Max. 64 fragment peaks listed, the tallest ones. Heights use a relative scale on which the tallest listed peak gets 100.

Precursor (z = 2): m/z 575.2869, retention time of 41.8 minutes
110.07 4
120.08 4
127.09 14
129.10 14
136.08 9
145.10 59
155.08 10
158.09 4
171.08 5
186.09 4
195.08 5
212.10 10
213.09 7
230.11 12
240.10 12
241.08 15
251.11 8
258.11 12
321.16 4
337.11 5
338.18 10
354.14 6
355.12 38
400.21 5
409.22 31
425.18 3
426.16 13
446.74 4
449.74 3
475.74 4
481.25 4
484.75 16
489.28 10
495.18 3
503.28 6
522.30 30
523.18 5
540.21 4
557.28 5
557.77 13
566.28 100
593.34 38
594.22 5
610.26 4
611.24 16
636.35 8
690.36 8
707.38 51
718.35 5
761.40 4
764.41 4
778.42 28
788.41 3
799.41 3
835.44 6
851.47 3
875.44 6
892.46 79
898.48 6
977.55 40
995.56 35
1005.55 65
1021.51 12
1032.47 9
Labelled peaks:
136.08: imm(Y)
158.09: internal-NA-CO
186.09: internal-NA
230.11: a2
240.10: b2-H2O
241.08: b2-NH3
258.11: b2
321.16: y2-NH3
338.18: y2
354.14: b3-H2O
355.12: b3-NH3
409.22: y3
425.18: b4-H2O
426.16: b4-NH3
446.74: y8++
475.74: b9-H2O++
484.75: b9++
522.30: y4
540.21: b5-NH3
566.28: p-H2O++
593.34: y5
610.26: b6-H2O
611.24: b6-NH3
690.36: y6-NH3
707.38: y6
761.40: y7-NH3
778.42: y7
875.44: y8-NH3
892.46: y8
1021.51: y9
Peptide call: QENANALARY
Estimated confidence: very strong, 99%
Modifications: none
Elemental formula: C48H76N16O17
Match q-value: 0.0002
From protein: Fructose-bisphosphate aldolase B (ALDOB, P05062)
Residues: 165-174
Precursor neutral mass: 1148.559 Da

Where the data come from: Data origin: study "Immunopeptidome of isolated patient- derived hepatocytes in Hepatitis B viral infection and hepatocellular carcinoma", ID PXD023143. The analysed material came from Homo sapiens. Experimental condition: extract: HLA-I bound peptides (immunoprecipitation). Take into account that no protease digestion was applied to these peptides. Instrument: Orbitrap Fusion Lumos; fragmentation: HCD.